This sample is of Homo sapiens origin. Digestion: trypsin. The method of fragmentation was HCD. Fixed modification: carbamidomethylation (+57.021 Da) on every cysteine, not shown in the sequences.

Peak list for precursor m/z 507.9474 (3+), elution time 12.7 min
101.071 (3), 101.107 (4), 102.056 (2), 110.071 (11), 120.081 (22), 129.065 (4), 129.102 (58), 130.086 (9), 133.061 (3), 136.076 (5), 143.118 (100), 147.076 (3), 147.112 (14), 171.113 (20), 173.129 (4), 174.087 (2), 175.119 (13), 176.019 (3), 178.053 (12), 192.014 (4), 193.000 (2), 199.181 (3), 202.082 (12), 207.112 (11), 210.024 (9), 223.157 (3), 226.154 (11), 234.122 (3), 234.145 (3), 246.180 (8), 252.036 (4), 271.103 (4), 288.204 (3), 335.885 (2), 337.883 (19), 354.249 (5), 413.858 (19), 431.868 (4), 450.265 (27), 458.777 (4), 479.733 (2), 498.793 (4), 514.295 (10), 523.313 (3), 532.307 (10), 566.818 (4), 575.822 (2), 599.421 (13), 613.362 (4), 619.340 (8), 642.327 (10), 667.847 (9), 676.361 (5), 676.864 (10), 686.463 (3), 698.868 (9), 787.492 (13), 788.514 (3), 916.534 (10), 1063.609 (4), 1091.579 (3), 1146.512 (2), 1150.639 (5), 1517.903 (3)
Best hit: GLNSSFETSPKKVK
Confidence: 99%
Modified residues: none
Formula: C67H112N18O22
Monoisotopic mass: 1520.8199 Da
Mass error: +0.3 ppm
Share of listed intensity explained: 64%
Protein match: Serine/threonine-protein kinase VRK3 (VRK3, Q8IV63)
Residues: 51-64
Measured neutral mass: 1520.820 Da
Ions assigned:
- 143.12: a2
- 129.10: y1-H2O
- 450.27: y8-NH3^2
- 120.08: imm F
- 171.11: b2
- 147.11: y1
- 787.49: y7
- 599.42: y5
- 202.08: int. NS
- 226.15: int. PK
- 916.53: y8
- 532.31: y9^2
- 667.85: y12-NH3^2
- 130.09: y1-NH3
- 619.34: y11^2
- 246.18: y2
- 1150.64: y10
- 676.36: y12^2
- 354.25: int. PKK
- 458.78: y8^2
- 566.82: y10-H2O^2
- 1063.61: y9
- 101.11: imm K
- 174.09: int. NS-CO
- 102.06: imm E
- 575.82: y10^2